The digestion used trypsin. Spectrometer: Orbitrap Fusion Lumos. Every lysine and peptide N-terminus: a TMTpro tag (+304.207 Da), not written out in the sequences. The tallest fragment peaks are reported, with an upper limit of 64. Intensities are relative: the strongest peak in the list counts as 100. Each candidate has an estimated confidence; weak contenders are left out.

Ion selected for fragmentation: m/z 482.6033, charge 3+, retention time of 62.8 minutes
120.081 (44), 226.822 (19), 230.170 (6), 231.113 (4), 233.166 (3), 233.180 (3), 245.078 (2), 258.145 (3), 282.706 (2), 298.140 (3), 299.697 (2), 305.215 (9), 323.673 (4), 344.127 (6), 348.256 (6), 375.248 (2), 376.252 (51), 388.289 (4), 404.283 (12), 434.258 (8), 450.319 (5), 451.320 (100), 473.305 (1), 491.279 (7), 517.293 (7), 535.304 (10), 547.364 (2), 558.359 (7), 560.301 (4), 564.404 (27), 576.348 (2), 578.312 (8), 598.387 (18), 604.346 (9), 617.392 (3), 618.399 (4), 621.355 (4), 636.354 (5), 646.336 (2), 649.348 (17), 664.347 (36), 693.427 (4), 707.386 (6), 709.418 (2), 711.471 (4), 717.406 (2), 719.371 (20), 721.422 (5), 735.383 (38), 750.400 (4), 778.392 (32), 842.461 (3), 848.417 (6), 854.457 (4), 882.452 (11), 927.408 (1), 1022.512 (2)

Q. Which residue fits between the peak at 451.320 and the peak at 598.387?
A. The spacing comes out at 147.067. That corresponds to phenylalanine (F), residue mass 147.068.

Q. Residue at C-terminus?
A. Lysine, i.e. K.

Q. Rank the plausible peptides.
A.
#1 APMDEFK [0.99]

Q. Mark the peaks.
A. {"immonium F": 120.08, "int. DE": 245.08, "y2^2+": 299.70, "tag ion": 305.22, "int. PMD": 344.13, "a1": 348.26, "b1": 376.25, "y1": 451.32, "b2": 473.31, "a3": 576.35, "y2": 598.39, "b3": 604.35, "y3-18": 709.42, "b4": 719.37, "y4": 842.46, "b5": 848.42}

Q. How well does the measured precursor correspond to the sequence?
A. Theoretical m/z 482.6033; mass error 0.0 ppm.

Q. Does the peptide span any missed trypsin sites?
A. It has none.

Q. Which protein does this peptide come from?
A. Acetylornithine/succinyldiaminopimelate aminotransferase (argD, Q6MRF9), residues 38 to 44.